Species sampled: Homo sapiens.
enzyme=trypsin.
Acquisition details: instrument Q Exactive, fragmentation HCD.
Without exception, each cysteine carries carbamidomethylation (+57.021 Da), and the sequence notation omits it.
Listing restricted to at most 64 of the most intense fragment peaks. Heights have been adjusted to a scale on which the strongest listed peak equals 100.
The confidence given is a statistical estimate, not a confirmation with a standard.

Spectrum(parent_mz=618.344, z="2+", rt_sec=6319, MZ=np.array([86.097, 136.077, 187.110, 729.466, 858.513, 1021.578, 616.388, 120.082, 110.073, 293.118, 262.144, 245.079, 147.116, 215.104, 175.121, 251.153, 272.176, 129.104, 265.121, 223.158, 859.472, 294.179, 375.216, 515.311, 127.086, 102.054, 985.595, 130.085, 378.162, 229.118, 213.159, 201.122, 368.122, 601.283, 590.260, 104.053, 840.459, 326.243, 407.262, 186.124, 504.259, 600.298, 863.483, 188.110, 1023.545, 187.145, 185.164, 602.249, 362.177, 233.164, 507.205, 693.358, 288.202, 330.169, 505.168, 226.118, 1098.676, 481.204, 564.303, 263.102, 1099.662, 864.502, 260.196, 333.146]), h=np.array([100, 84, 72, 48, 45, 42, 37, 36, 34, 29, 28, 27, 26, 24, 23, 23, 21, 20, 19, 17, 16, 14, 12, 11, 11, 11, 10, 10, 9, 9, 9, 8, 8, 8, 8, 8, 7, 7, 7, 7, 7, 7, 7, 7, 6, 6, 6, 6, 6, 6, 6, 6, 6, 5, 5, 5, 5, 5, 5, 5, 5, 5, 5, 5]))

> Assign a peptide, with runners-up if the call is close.
DVYELTNLLR
Confidence: 0.99

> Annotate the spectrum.
175.12 [y1]; 288.20 [y2]; 616.39 [y5]; 729.47 [y6]; 858.51 [y7]; 1021.58 [y8]; 215.10 [b2]; 378.16 [b3]; 507.21 [b4]; 187.11 [a2]; 86.10 [immonium L/I]; 102.05 [immonium E]; 136.08 [immonium Y]